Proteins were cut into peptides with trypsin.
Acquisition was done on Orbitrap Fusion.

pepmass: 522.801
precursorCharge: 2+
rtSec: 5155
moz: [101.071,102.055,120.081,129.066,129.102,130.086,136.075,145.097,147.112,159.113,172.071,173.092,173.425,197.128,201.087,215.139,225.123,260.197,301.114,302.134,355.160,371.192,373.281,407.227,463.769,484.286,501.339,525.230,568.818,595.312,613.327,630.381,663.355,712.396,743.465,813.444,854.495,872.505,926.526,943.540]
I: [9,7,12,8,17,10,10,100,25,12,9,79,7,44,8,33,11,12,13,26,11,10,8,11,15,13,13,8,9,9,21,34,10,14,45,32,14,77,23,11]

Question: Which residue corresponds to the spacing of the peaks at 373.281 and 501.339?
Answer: It works out to 128.058, which fits glutamine (Q) (residue mass 128.059).

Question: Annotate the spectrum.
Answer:
147.11 y1 +K
260.20 y2 +I
373.28 y3 +L
501.34 y4 +Q
630.38 y5 +E
743.47 y6 +I
872.51 y7 +E
943.54 y8 +A
173.09 b2 +TA
302.13 b3 +E
129.10 y1-H2O
130.09 y1-NH3
854.50 y7-H2O
926.53 y8-NH3
145.10 a2
201.09 internal AE
371.19 internal IEQ
101.07 imm. Q
102.06 imm. E

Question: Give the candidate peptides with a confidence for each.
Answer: TAEIEQLIK
Confidence: confident, 99%
Likely also present: EIGNEVLTVEHLSK [z=3] - y4 484.29, y5 613.33, y6 712.40, y7 813.44